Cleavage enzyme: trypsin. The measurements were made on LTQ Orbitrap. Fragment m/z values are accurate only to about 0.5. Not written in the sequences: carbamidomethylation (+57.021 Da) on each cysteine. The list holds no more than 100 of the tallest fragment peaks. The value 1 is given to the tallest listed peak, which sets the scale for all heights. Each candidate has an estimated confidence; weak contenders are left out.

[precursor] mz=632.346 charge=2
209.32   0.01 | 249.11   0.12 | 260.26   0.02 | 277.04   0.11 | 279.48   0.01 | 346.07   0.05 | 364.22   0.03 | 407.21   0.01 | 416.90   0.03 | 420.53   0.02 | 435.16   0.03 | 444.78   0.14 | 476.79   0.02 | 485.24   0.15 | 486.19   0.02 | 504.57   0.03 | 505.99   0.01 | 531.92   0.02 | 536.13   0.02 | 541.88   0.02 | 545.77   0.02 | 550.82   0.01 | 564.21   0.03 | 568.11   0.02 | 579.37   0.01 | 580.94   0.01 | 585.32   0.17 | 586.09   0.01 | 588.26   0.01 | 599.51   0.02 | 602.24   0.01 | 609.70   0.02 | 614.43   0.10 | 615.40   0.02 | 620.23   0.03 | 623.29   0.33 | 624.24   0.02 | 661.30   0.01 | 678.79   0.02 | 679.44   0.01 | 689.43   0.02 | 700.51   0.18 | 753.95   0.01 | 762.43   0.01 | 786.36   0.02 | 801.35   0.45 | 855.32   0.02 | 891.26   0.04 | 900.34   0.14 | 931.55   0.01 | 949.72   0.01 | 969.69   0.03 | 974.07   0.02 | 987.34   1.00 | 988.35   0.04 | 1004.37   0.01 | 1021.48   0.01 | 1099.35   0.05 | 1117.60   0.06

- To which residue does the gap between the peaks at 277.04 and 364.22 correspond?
  Between the peaks lies a gap of 87.18, matching serine (S), for which the residue mass is 87.03.

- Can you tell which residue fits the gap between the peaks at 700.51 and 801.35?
  The spacing of 100.84 matches threonine (T), whose residue mass is 101.05.

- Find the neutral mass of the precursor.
  1262.677 Da; that is (m/z − 1.00728) times 2.

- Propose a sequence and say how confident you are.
  YLSVTDPDLIK (99%)

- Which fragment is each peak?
  585.32 is y5; 700.51 is y6 +D; 801.35 is y7 +T; 900.34 is y8 +V; 987.34 is y9 +S; 277.04 is b2 +YL; 364.22 is b3 +S; 564.21 is b5 +VT; 891.26 is b8 +DPD; 1117.60 is b10 +LI; 568.11 is y5-17; 485.24 is y9-18^2; 346.07 is b3-18; 1099.35 is b10-18; 249.11 is a2; 435.16 is a4; 623.29 is precursor-18^2; 988.35 is y9 iso1

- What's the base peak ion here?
  The ion at m/z 987.34 is y9, corresponding to the last 9 residues (SVTDPDLIK), charge 1+.